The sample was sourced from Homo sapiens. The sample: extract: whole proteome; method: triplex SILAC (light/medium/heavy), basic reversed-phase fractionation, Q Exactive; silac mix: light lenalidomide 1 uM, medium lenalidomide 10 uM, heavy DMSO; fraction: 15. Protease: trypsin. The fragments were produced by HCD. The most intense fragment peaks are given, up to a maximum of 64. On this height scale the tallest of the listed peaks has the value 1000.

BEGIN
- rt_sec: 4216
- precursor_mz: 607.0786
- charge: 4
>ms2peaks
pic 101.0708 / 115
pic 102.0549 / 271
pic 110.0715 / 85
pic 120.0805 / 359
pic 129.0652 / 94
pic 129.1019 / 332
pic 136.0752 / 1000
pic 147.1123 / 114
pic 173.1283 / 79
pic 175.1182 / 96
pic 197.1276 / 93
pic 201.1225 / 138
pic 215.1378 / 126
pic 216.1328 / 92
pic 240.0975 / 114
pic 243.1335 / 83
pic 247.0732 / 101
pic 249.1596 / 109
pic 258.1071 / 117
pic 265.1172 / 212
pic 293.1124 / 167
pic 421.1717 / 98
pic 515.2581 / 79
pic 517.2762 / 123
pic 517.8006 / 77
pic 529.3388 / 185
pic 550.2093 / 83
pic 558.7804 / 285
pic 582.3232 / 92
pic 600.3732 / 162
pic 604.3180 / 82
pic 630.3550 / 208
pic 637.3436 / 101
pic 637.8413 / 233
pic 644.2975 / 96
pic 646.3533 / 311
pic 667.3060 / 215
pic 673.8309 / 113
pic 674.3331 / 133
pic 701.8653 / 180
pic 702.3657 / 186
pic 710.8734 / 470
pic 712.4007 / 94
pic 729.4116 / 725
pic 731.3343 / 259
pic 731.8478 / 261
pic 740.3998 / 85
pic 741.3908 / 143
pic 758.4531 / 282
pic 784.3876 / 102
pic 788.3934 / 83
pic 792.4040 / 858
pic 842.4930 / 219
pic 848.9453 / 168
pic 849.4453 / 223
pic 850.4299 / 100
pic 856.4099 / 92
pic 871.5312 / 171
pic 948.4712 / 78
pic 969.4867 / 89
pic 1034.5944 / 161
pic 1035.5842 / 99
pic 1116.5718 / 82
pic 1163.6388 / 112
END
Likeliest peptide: SKLSLAEIYEQEYIKLNQQK, very strong, 99%
Modified residues: none
Theoretical neutral mass: 2424.2900 Da
Precursor mass error: -2.0 ppm
Share of listed intensity explained: 71%
Bonds covered: 14 of 19
Taxon: Homo sapiens
Order not fixed by the main ion series: S1-K2, L3-L5, N17-Q19
Identified fragments:
- 136.0752: immonium Y
- 792.4040: y12 2+
- 729.4116: b7
- 710.8734: y11 2+
- 129.1019: y1-H2O
- 646.3533: y10 2+
- 758.4531: y6
- 102.0549: immonium E
- 637.8413: y10-NH3 2+
- 849.4453: y13 2+ isotope
- 842.4930: b8
- 265.1172: int YE-CO
- 630.3550: y5
- 702.3657: y11-NH3 2+
- 529.3388: b5
- 701.8653: y11-H2O 2+
- 871.5312: y7
- 848.9453: y13 2+
- 293.1124: int YE
- 600.3732: b6
- 1034.5944: y8
- 201.1225: int LS
- 215.1378: int EI-CO
- 517.2762: y4
- 258.1071: int EQ
- 101.0708: immonium Q
- 147.1123: y1
- 240.0975: int EQ-H2O
- 1163.6388: y9
- 637.3436: y10-H2O 2+
- 421.1717: int YEQ
- 582.3232: y9 2+
- 216.1328: b2
- 243.1335: int EI
- 550.2093: int YEQE
- 173.1283: int LS-CO
- 517.8006: y8 2+